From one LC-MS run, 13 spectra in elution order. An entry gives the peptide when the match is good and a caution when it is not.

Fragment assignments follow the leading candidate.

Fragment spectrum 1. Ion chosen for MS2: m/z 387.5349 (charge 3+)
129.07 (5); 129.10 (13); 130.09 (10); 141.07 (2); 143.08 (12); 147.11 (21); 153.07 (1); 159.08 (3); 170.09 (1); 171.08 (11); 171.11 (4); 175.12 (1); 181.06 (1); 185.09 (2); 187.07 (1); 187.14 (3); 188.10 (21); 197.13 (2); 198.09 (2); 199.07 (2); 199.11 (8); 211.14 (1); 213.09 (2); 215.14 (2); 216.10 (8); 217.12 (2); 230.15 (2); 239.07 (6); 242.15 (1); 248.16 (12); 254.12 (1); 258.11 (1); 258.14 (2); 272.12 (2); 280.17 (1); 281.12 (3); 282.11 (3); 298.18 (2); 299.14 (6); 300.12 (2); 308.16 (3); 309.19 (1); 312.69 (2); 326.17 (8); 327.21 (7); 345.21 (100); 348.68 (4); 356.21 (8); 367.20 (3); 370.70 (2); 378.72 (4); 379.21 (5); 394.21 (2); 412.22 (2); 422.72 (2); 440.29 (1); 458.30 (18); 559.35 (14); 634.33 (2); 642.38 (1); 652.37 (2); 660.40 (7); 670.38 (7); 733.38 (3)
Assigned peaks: y1 +R (175.12); y5 (634.33); y6 +V (733.38); y6^2+ (367.20); b2 +GE (187.07); y7-NH3^2+ (422.72); a2 (159.08)
Leading candidate: GELQVSDKER (prob. 90%)
PTMs: none; Elemental formula: C47H81N15O19; Error: -0.4 ppm; Taxon: Bombyx mori; Neutral mass: 1159.583 Da
Apparently also in the isolation window: NTTIPTK (2+), giving y1 (147.11); b2 (216.10); y2 (248.16); y3 (345.21); y4 (458.30); y5 (559.35); y6 (660.40)

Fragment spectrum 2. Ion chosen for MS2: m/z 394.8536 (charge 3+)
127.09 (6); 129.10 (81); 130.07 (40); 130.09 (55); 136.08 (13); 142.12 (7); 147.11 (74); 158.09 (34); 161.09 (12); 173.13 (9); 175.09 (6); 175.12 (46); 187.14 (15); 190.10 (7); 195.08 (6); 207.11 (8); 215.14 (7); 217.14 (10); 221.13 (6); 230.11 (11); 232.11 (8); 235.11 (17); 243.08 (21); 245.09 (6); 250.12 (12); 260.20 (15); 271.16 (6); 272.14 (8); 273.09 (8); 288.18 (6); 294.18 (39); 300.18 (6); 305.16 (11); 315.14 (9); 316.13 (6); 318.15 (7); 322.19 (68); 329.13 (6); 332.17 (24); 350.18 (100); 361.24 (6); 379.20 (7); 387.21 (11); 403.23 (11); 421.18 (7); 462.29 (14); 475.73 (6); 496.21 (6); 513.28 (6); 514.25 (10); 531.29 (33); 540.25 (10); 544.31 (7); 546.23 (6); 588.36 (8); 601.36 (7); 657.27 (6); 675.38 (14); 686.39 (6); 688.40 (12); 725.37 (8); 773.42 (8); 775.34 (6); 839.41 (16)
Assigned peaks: y1 +K (147.11); y2 +L (260.20); y3 +T (361.24); y4 +T (462.29); y5^2+ +H (300.18); y6 +S (686.39); y7 +S (773.42); y7^2+ (387.21); y1-H2O (129.10); y1-NH3 (130.09); b6-CH4SO (657.27)
Leading candidate: M(+15.99)DFSSHTTLK (prob. 99%)
PTMs: oxidation on M1; Elemental formula: C50H79N13O18S; Error: +0.3 ppm; Taxon: Bombyx mori; Neutral mass: 1181.539 Da

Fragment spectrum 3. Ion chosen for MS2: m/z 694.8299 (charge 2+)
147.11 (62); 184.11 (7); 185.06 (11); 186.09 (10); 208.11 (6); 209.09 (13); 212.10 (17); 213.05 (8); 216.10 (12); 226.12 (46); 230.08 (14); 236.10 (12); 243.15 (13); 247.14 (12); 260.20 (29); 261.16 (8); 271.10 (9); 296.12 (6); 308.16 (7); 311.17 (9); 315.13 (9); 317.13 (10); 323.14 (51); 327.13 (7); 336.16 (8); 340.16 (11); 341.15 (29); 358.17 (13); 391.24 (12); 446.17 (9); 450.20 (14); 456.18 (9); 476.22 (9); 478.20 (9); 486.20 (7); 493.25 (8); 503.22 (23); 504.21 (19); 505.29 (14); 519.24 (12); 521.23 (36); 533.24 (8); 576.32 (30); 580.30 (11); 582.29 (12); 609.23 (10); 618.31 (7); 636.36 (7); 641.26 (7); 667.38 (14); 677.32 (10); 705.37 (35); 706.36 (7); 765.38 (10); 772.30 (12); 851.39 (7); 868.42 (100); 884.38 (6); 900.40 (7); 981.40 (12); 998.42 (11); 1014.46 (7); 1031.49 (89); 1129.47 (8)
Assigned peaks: y1 +K (147.11); y2 +I (260.20); y3 +M (391.24); y4 +N (505.29); y5 +A (576.32); y6 +E (705.37); y7 +Y (868.42); y8 +Y (1031.49); y9^2+ +K (580.30); b2 +DN (230.08); b3 +K (358.17); b4 +Y (521.23); b7 +YEA (884.38); b8 +N (998.42); b9 +M (1129.47); y7-NH3 (851.39); y8-NH3 (1014.46); b2-NH3 (213.05); b3-H2O (340.16); b3-NH3 (341.15); b4-H2O (503.22); b4-NH3 (504.21); b8-NH3 (981.40); int AN (186.09); int NK (243.15); int EAN (315.13); int ANM (317.13); int YY (327.13); int EANM (446.17); int YYE (456.18); int YEAN (478.20)
Leading candidate: DNKYYEANMIK (prob. 99%)
PTMs: none; Elemental formula: C61H93N15O20S; Error: +0.8 ppm; Neutral mass: 1387.645 Da

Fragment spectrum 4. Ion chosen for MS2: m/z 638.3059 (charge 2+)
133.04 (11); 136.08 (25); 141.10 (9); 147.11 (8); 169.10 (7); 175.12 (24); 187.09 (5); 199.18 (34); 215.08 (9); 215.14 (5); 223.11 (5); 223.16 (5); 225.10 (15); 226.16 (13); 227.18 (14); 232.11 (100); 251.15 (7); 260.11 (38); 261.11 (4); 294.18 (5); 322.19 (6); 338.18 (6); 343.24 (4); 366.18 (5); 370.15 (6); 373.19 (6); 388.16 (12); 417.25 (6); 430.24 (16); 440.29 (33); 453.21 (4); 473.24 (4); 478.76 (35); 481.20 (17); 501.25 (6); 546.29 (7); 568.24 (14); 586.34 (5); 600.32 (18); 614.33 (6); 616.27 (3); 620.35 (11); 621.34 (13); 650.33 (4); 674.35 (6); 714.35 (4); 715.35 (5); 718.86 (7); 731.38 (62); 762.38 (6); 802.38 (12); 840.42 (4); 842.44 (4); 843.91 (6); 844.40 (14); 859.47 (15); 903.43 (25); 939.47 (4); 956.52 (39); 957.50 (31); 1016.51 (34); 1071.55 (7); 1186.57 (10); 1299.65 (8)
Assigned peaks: y1 +K (147.11); y3 +PV (343.24); y4 +P (440.29); y5 +C(+57.02) (600.32); y6 +D (715.35); y7 +S (802.38); y8 +T (903.43); y9 +L (1016.51); b2 +C(+57.02)V (260.11); b3 +L (373.19); a1 (133.04); a2 (232.11); int PPV (294.18)
Leading candidate: C(+57.02)VLTSDC(+57.02)PPVK (prob. 99%)
PTMs: carbamidomethylation on C1 and carbamidomethylation on C7; Elemental formula: C53H90N14O18S2; Error: -2.1 ppm; Neutral mass: 1274.597 Da

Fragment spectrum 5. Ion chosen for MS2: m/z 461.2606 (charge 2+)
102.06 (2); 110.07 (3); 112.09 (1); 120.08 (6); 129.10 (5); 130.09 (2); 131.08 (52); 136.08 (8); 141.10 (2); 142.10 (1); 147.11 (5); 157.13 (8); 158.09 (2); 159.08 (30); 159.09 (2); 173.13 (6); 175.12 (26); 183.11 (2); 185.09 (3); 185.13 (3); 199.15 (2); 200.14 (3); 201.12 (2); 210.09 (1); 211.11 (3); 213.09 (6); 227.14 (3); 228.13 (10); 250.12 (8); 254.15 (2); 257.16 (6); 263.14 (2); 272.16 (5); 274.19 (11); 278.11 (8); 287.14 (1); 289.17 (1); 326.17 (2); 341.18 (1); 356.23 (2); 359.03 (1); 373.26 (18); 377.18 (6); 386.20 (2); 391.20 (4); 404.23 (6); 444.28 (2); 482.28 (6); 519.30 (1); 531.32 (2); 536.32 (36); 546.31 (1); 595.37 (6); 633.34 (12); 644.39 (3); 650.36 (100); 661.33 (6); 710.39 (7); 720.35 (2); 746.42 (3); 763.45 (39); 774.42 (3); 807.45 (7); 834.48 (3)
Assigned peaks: y1 +R (175.12); y2 +V (274.19); y3 +V (373.26); y4 +Y (536.32); y5 +N (650.36); y6 +I (763.45); y7 +A (834.48); b2 +SA (159.08); b3 +I (272.16); b4 +N (386.20); y1-NH3 (158.09); y2-NH3 (257.16); y3-NH3 (356.23); y4-NH3 (519.30); y5-NH3 (633.34); y6-NH3 (746.42); b3-H2O (254.15); a2 (131.08); int AI-CO (157.13); int AI (185.13); int VV (199.15); int IN-CO (200.14); int IN (228.13); int NY-CO (250.12); int YV (263.14); int NY (278.11); int NYV (377.18); int INY (391.20); R-NH3 immonium (112.09); Y immonium (136.08)
Leading candidate: SAINYVVR (prob. 99%)
PTMs: none; Elemental formula: C41H68N12O12; Error: -1.4 ppm; Taxon: Bombyx mori; Neutral mass: 920.507 Da
Apparently also in the isolation window: IPDIGHIR (2+), giving b3 (326.17); y4 (482.28); y6 (710.39); y7 (807.45)

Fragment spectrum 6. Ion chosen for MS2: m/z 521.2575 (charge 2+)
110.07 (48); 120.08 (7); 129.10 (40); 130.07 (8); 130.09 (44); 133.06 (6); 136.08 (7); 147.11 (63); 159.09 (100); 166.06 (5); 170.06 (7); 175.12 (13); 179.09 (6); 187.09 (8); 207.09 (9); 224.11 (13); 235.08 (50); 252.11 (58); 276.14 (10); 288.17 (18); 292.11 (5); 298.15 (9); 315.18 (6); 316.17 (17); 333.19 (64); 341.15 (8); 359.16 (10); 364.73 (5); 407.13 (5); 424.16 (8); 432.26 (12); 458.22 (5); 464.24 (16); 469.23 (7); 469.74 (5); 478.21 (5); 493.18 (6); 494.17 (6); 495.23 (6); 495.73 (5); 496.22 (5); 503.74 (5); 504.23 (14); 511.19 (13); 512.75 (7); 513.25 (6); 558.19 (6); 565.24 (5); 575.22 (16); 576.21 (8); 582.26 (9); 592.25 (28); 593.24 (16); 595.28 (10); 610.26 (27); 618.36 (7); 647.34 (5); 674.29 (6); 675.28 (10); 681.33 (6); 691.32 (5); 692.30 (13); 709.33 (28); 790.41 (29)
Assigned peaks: y1 +K (147.11); y3 +RE (432.26); y6 +KDD (790.41); y7^2+ +H (464.24); b3 +GGH (252.11); b5 +KD (495.23); b6 +D (610.26); y1-H2O (129.10); y1-NH3 (130.09); b5-NH3 (478.21); b6-H2O (592.25); b6-NH3 (593.24); a3 (224.11); a6 (582.26); prec-NH3^2+ (512.75); int KDD (359.16); int HKDD (496.22); H immonium (110.07)
Leading candidate: GGHKDDREK (prob. 45%); alternatively GHGKDDREK (prob. 30%)
These differ by one swap of neighbours.
Neutral mass: 1040.500 Da

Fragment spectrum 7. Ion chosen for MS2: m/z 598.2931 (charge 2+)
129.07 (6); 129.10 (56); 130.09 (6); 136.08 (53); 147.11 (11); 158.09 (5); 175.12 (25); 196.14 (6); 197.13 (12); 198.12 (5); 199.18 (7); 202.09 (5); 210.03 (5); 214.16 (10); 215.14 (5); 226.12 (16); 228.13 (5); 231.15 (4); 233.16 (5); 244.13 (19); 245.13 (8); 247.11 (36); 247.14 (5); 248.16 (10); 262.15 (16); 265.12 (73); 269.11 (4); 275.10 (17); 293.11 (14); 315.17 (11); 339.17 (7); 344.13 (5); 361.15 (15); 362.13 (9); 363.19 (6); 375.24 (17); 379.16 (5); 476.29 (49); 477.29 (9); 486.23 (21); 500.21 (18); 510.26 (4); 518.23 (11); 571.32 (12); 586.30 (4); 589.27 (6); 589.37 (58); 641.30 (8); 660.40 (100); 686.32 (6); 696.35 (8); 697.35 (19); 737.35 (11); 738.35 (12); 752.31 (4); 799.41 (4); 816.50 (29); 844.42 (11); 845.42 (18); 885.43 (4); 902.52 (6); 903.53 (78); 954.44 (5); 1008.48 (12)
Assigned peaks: y1 +K (147.11); y2 +T (248.16); y3 +D (363.19); y4 +F (510.26); y5 +M (641.30); y8 +NAQ (954.44); b6 (686.32); y1-H2O (129.10); y1-NH3 (130.09); b3-NH3 (339.17); a2 (214.16)
Leading candidate: QINAQMFDTK (prob. 90%)
PTMs: none; Elemental formula: C51H82N14O17S; Error: +1.1 ppm; Taxon: Bombyx mori; Neutral mass: 1194.572 Da

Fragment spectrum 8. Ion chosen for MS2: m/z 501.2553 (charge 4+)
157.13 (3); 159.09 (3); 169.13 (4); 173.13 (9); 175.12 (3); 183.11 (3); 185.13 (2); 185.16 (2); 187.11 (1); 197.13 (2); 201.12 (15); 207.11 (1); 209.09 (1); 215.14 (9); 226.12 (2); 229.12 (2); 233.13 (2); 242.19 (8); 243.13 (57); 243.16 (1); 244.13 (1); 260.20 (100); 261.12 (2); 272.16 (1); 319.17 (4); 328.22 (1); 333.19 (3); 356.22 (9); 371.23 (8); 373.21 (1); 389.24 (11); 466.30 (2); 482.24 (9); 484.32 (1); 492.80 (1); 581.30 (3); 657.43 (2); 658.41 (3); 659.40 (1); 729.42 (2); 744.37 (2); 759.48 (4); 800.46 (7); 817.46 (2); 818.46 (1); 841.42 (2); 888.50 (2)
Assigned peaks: y1 +R (175.12); y3 +GS (319.17); y4 +Y (482.24); y5 +V (581.30); y6 +Y (744.37); y7 +P (841.42); b2 +DL (229.12); a2 (201.12)
Leading candidate: DLEDNHIKPVPYVYGSR (prob. 90%)
PTMs: none; Elemental formula: C90H136N24O28; Error: -1.7 ppm; Taxon: Bombyx mori; Neutral mass: 2000.992 Da

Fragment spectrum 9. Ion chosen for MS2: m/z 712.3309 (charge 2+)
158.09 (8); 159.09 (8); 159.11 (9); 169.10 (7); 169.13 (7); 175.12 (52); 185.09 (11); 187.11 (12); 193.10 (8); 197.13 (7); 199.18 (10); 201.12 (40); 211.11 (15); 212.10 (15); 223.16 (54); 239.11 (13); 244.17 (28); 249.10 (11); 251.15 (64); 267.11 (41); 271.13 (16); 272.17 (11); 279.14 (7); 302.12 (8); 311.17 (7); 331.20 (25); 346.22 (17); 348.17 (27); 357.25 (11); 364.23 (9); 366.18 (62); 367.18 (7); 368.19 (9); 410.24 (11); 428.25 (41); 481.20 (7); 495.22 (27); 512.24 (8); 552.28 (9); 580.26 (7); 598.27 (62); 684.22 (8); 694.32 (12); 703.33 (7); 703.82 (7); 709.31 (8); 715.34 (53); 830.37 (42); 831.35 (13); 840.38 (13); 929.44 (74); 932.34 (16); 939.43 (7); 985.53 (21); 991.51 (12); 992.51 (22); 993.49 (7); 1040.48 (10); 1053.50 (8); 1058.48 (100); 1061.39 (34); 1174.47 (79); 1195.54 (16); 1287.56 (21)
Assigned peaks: y1 +R (175.12); y4 +FTE (552.28); y5 +Y (715.34); y6 +D (830.37); y7 +V (929.44); y8 +E (1058.48); y9 +H (1195.54); y9^2+ (598.27); b3 +DIH (366.18); b4 +E (495.22); b6 +VD (709.31); y1-NH3 (158.09); y8-H2O (1040.48); b2-H2O (211.11); b3-H2O (348.17); a2 (201.12); prec-H2O^2+ (703.33); prec-NH3^2+ (703.82); int IH-CO (223.16); int HE-CO (239.11); int HE-H2O (249.10); int IH (251.15); int HE (267.11)
Leading candidate: DIHEVDYFTER (prob. 99%)
PTMs: none; Elemental formula: C63H90N16O22; Error: +4.0 ppm; Neutral mass: 1422.647 Da

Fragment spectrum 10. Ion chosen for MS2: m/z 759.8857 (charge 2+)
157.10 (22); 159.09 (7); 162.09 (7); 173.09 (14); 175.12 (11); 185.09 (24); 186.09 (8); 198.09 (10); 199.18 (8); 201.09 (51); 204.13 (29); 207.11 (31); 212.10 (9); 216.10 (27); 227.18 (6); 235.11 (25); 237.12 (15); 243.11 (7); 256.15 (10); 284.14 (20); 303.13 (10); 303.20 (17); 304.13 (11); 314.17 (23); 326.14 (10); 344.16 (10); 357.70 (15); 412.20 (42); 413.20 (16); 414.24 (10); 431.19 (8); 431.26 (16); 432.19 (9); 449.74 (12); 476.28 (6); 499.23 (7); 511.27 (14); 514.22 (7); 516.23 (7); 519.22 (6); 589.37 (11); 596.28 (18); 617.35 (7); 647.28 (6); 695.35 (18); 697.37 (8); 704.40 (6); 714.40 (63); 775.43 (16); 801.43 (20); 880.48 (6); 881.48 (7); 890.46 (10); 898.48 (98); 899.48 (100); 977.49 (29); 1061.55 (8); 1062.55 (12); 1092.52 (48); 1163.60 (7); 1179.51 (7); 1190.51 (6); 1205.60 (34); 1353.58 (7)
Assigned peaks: y1 +R (175.12); y4 +TTV (476.28); y5 +I (589.37); y6 +D (704.40); y7 +A (775.43); y8 +D (890.46); y9 +S (977.49); y10 +D (1092.52); y11 +L (1205.60); b2 +AE (201.09); b3 +I (314.17); a2 (173.09)
Leading candidate: AEILDSDADITTVR (prob. 99%)
PTMs: none; Elemental formula: C63H107N17O26; Error: -0.3 ppm; Neutral mass: 1517.757 Da

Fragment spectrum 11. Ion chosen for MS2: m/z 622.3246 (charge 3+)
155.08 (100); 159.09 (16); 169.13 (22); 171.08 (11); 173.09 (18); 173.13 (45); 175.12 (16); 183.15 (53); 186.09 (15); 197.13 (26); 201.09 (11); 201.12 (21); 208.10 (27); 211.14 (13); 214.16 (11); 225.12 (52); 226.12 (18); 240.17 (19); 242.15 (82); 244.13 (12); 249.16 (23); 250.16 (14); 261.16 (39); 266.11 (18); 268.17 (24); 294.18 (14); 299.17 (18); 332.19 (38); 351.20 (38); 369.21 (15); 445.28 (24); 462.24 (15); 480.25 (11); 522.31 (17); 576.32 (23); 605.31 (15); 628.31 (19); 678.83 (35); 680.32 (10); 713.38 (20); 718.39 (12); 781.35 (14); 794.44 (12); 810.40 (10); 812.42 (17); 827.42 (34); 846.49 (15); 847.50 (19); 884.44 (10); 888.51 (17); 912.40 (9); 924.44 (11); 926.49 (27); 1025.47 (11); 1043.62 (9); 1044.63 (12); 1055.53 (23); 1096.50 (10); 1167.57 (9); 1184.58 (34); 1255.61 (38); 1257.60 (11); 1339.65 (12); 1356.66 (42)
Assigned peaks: y2 +NK (261.16); y3 +A (332.19); y4 +L (445.28); y5 +M (576.32); y6 +H (713.38); y7 +N (827.42); y8 +V (926.49); y9 +E (1055.53); y10 +E (1184.58); y11 +A (1255.61); y11^2+ (628.31); y12 +T (1356.66); y12^2+ (678.83); y15^2+ +GPI (812.42); b2 +LQ (242.15); b3 +G (299.17); y2-NH3 (244.13); y7-NH3 (810.40); b2-NH3 (225.12); a2 (214.16); int GP (155.08); int TA (173.09); int PI-CO (183.15); int QG (186.09); int AE (201.09); int PI (211.14); int GPI (268.17); int GPIT (369.21)
Leading candidate: LQGPITAEEVNHMLANK (prob. 99%)
PTMs: none; Elemental formula: C80H133N23O26S; Error: +0.4 ppm; Neutral mass: 1863.952 Da

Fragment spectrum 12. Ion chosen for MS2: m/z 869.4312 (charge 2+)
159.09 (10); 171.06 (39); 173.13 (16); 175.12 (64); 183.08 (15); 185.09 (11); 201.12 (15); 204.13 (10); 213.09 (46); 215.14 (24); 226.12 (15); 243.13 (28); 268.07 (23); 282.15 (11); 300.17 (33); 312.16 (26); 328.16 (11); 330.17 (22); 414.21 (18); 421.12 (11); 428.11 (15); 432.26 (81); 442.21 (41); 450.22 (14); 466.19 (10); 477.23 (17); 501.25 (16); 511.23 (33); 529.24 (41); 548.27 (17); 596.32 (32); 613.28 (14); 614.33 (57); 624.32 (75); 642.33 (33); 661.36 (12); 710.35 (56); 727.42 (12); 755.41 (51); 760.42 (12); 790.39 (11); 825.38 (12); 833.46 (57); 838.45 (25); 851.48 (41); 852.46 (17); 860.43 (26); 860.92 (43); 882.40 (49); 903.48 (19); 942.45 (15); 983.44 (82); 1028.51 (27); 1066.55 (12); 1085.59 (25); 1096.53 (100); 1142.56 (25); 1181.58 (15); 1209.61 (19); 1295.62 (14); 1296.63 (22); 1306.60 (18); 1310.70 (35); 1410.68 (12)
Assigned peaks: y4 (450.22); y5 +Y (613.28); y8 +SEI (942.45); y10 +SL (1142.56); b2 +PD (213.09); b3 +V (312.16); b5-NH3 (466.19); a2 (185.09); prec-H2O^2+ (860.43); prec-NH3^2+ (860.92)
Leading candidate: PDVGNLSLSEIYTSDK (prob. 90%)
PTMs: none; Elemental formula: C75H120N18O29; Error: +0.6 ppm; Taxon: Bombyx mori; Neutral mass: 1736.848 Da

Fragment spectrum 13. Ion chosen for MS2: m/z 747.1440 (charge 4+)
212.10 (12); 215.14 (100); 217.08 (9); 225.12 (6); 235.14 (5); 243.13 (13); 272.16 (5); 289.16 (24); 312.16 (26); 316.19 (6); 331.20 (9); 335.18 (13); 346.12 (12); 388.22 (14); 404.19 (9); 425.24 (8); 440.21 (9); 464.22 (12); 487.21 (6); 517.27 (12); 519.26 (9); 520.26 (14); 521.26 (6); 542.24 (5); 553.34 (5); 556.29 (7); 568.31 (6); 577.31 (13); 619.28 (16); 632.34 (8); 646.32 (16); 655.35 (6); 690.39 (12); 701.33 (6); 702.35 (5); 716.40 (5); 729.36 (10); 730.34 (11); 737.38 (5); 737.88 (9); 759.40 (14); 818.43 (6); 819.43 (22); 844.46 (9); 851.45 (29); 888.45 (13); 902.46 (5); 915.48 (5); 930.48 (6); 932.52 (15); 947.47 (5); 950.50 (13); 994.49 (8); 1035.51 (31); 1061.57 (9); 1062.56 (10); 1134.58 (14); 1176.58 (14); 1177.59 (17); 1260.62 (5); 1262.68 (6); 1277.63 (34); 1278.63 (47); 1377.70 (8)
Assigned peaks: y3 +GGR (289.16); y4 +D (404.19); y5 +I (517.27); y6 +E (646.32); y7 +I (759.40); y8 +E (888.45); y9 +F (1035.51); y10 +V (1134.58); y11 +K (1262.68); y12 +D (1377.70); y15^2+ +PNI (851.45); y17^2+ +PT (950.50); b2 +EL (243.13); y13-NH3^2+ (737.38); b2-H2O (225.12); a2 (215.14); int PVD (312.16); int LPVD (425.24); int PNID (440.21); int PVDLK (553.34); int PNIDK (568.31); int PVDLKY (716.40)
Leading candidate: ELPVDLKYQPTPNIDKVFEIEIDGGR (prob. 99%)
PTMs: none; Elemental formula: C135H213N33O43; Error: -0.9 ppm; Neutral mass: 2984.547 Da

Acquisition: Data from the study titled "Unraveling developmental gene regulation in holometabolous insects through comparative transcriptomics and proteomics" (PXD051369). The material is from Bombyx mori. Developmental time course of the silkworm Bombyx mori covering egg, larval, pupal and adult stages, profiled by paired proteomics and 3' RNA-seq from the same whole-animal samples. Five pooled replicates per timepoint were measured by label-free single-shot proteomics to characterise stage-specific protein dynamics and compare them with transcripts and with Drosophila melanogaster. Sample details: material: whole animal; time: egg, freshly laid (white); stage: egg. Digest: trypsin. How were the spectra acquired? On Orbitrap Exploris 480, using HCD.